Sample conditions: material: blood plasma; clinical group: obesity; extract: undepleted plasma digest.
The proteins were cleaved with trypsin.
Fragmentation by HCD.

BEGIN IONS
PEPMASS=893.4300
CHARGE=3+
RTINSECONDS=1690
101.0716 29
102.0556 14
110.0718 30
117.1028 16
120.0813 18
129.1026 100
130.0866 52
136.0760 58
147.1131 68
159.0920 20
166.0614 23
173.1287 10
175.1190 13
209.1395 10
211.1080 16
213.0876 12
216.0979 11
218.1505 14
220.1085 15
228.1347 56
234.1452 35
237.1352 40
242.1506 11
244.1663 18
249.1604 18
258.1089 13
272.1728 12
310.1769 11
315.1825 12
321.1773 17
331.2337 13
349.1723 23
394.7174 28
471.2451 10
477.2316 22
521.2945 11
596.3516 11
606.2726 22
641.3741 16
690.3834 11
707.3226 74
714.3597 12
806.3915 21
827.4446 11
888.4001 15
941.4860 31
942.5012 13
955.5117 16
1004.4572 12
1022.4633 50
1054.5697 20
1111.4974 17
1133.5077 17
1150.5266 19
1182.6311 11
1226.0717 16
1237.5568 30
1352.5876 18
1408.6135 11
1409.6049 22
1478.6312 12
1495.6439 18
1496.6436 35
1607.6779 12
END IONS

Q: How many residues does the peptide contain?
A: Residues: 24.

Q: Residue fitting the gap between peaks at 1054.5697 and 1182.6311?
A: Taking the difference yields 128.0614, in agreement with glutamine (Q), residue mass 128.0586.

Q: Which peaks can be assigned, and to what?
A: y1 +K (147.1131); y2 +S (234.1452); y3 +D (349.1723); y4 +Q (477.2316); y5 +E (606.2726); y6 +T (707.3226); y7 +V (806.3915); y9 +ES (1022.4633); y10 +Q (1150.5266); y11 +S (1237.5568); y12 +N[Deamidated] (1352.5876); y13 +G (1409.6049); y14 +S (1496.6436); y22^2+ (1226.0717); b2 +VQ (228.1347); b5 +WKV (641.3741); b8 +DNA (941.4860); b8^2+ (471.2451); b9 +L (1054.5697); b10 +Q (1182.6311); y1-18 (129.1026); y1-17 (130.0866); y9-18 (1004.4572); y10-17 (1133.5077); y14-18 (1478.6312); y15-17 (1607.6779); b2-17 (211.1080); int QS (216.0979); int LQ (242.1506); int QE (258.1089); int WK (315.1825); immonium Q (101.0716); immonium E (102.0556); immonium W (159.0920)

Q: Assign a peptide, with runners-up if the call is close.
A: VQWKVDNALQSGN[Deamidated]SQESVTEQDSK (probable, 95%)